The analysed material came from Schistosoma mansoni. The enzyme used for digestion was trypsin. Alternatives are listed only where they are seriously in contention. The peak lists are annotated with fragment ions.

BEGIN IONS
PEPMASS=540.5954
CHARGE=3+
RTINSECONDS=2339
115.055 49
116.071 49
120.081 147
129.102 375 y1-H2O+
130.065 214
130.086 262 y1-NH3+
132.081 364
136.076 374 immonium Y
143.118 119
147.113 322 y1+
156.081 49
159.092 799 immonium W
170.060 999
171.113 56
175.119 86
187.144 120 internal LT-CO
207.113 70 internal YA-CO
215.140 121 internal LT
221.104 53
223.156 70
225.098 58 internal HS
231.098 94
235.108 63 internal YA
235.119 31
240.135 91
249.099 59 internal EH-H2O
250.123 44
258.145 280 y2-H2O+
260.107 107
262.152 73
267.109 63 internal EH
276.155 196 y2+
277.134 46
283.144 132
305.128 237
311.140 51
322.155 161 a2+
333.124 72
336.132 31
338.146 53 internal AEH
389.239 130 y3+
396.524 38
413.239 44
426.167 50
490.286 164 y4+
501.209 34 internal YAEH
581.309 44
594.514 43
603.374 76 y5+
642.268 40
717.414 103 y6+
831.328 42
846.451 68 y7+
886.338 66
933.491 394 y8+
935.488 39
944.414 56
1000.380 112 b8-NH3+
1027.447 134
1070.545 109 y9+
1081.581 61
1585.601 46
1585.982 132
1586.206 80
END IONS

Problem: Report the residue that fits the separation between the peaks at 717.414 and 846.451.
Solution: That is a gap of 129.037, so it matches glutamate (E) (residue mass 129.043).

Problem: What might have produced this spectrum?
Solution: WYAEHSENLTLEK (0.99)